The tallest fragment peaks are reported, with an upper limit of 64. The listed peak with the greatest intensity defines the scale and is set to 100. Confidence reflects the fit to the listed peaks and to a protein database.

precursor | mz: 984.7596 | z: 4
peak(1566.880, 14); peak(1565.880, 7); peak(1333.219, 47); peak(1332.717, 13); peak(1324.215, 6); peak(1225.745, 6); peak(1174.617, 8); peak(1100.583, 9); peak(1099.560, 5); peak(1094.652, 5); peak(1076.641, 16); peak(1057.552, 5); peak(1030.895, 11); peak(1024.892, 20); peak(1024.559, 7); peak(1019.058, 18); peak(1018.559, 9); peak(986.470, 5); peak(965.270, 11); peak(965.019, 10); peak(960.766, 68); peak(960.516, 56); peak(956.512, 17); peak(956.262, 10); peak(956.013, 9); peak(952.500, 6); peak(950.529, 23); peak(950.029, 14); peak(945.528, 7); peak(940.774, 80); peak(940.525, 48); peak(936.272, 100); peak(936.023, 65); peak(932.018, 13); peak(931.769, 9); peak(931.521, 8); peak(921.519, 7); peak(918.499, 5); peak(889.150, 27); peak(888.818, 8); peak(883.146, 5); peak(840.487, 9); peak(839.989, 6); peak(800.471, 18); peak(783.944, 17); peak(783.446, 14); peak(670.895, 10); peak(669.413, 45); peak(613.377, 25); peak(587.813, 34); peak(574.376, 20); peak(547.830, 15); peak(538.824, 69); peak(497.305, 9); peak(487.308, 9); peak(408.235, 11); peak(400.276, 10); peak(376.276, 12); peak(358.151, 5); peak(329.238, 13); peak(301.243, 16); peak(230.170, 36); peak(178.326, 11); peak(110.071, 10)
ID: (tmt)-VASLS(ph)PART(ph)PPASLYHGYLPENGVLRPEPTK(tmt) (confidence 75%); (tmt)-VASLS(ph)PARTPPAS(ph)LYHGYLPENGVLRPEPTK(tmt) (confidence 10%); (tmt)-VASLS(ph)PARTPPASLY(ph)HGYLPENGVLRPEPTK(tmt) (confidence 5%)
The fragments leave the site open.
Source protein: Synaptopodin (Synpo, Q8CC35)
Precursor neutral mass: 3935.009 Da
Peak annotations, assuming the first:
peak(1566.880, 14) "?"; peak(1565.880, 7) "y12"; peak(1333.219, 47) "?"; peak(1332.717, 13) "y22^2"; peak(1324.215, 6) "y22-17^2"; peak(1225.745, 6) "y9"; peak(1174.617, 8) "b9-98"; peak(1100.583, 9) "?"; peak(1099.560, 5) "?"; peak(1094.652, 5) "?"; peak(1076.641, 16) "?"; peak(1057.552, 5) "?"; peak(1030.895, 11) "?"; peak(1024.892, 20) "?"; peak(1024.559, 7) "?"; peak(1019.058, 18) "y16^2 isotope"; peak(1018.559, 9) "y16^2"; peak(986.470, 5) "?"; peak(965.270, 11) "?"; peak(965.019, 10) "?"; peak(960.766, 68) "?"; peak(960.516, 56) "?"; peak(956.512, 17) "?"; peak(956.262, 10) "?"; peak(956.013, 9) "?"; peak(952.500, 6) "?"; peak(950.529, 23) "y15^2 isotope"; peak(950.029, 14) "y15^2"; peak(945.528, 7) "?"; peak(940.774, 80) "?"; peak(940.525, 48) "?"; peak(936.272, 100) "?"; peak(936.023, 65) "?"; peak(932.018, 13) "?"; peak(931.769, 9) "?"; peak(931.521, 8) "?"; peak(921.519, 7) "y14^2"; peak(918.499, 5) "?"; peak(889.150, 27) "?"; peak(888.818, 8) "y22^3"; peak(883.146, 5) "?"; peak(840.487, 9) "y13^2 isotope"; peak(839.989, 6) "y13^2"; peak(800.471, 18) "y5"; peak(783.944, 17) "y12^2 isotope"; peak(783.446, 14) "y12^2"; peak(670.895, 10) "?"; peak(669.413, 45) "b5-98"; peak(613.377, 25) "y9^2"; peak(587.813, 34) "b9-98^2"; peak(574.376, 20) "y3"; peak(547.830, 15) "?"; peak(538.824, 69) "?"; peak(497.305, 9) "b8-98^2"; peak(487.308, 9) "b3"; peak(408.235, 11) "?"; peak(400.276, 10) "b2"; peak(376.276, 12) "y1"; peak(358.151, 5) "internal-YHG"; peak(329.238, 13) "b1"; peak(301.243, 16) "a1"; peak(230.170, 36) "intact tag"; peak(178.326, 11) "?"; peak(110.071, 10) "imm(H)"

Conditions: Sample species: Mus musculus. Proteins were cut into peptides with trypsin. Instrument = Orbitrap Fusion Lumos.